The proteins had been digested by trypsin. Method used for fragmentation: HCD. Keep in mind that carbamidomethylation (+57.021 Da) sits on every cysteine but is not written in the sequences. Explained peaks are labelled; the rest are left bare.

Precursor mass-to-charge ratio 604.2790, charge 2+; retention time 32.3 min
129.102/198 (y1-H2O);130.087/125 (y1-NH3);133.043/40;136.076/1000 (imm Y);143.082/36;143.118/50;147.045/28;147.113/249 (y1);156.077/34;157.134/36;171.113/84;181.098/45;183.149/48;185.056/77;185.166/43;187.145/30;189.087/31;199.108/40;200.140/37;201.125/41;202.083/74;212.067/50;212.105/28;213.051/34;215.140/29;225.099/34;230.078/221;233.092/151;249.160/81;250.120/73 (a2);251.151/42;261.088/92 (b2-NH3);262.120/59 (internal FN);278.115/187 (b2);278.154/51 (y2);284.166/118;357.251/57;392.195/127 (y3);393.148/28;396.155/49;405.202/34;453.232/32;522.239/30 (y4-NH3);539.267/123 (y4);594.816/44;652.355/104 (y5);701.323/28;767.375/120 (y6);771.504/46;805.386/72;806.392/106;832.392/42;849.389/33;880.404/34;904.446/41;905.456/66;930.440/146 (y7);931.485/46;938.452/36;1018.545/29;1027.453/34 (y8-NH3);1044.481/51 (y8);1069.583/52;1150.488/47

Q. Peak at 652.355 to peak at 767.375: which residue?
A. The spacing of 115.020 matches aspartate (D), whose residue mass is 115.027.

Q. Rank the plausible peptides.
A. YNYDIFNMK 99%

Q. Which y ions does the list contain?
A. y1, y2, y3, y4, y5, y6, y7 and y8.

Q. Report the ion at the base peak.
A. Ion imm Y is the peak at m/z 136.076: the immonium ion of tyrosine.

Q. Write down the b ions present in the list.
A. b2.